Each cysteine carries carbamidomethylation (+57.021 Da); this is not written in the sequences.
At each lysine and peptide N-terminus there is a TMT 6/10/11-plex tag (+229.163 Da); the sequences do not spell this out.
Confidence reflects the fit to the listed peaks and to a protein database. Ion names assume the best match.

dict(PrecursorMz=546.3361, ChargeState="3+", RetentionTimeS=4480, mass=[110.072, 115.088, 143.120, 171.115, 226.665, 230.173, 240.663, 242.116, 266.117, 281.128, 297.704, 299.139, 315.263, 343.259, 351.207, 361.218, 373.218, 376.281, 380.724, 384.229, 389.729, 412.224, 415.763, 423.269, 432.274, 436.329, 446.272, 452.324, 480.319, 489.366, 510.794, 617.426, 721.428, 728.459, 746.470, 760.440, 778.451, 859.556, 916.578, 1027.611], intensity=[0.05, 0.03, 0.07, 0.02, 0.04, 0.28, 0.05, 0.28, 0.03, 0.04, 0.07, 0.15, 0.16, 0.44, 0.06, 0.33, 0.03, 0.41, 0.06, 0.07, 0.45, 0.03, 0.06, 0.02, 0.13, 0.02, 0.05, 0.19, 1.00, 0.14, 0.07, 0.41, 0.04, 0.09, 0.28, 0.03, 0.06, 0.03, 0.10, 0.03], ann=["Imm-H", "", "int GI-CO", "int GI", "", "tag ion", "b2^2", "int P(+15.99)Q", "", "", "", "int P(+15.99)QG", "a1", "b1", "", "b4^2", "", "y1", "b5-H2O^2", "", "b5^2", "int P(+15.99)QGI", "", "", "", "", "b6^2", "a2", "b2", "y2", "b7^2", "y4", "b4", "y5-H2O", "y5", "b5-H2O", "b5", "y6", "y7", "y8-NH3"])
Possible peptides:
1. IHP(+15.99)QGIEAGLK - 0.75

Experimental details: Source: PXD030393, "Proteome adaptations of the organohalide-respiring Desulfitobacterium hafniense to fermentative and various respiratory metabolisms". The biological material was derived from Desulfitobacterium hafniense DCB-2. Sample conditions: strain: DCB-2; material: cells; extract: OFF-Gel peptide fraction; fraction: 09. Proteolysis was carried out with trypsin. MS/MS on Orbitrap Fusion Lumos, fragmentation by HCD.